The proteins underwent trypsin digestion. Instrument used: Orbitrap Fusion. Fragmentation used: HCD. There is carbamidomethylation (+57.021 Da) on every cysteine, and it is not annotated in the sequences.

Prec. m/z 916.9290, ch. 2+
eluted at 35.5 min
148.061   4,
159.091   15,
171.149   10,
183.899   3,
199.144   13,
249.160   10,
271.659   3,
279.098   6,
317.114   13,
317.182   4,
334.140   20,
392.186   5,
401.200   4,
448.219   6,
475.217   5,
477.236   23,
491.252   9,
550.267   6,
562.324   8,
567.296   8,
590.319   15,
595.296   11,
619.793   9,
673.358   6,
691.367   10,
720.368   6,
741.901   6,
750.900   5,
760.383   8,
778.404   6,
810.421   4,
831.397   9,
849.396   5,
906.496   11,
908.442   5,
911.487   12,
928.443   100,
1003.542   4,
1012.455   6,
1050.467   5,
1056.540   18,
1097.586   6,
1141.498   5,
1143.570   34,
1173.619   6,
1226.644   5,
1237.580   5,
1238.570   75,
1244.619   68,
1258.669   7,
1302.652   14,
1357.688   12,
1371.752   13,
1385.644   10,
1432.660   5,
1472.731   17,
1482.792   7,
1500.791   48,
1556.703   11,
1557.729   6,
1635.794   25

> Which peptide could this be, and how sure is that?
LYGNFPEYQ(+0.98)RYPDLG
Est. probability: 98%

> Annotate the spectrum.
249.160 a2
401.200 y4
448.219 b4
567.296 a5
595.296 b5
619.793 y10(2+)
720.368 y6
831.397 y7-H2O
849.396 y7
1012.455 y8
1141.498 y9
1238.570 y10
1385.644 y11
1432.660 b11
1556.703 y13

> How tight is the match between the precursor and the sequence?
Error in ppm: +0.9 (calculated m/z 916.9281).

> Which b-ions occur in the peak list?
b4, b5 and b11.

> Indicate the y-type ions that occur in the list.
y4, y6, y7, y8, y9, y10, y11 and y13.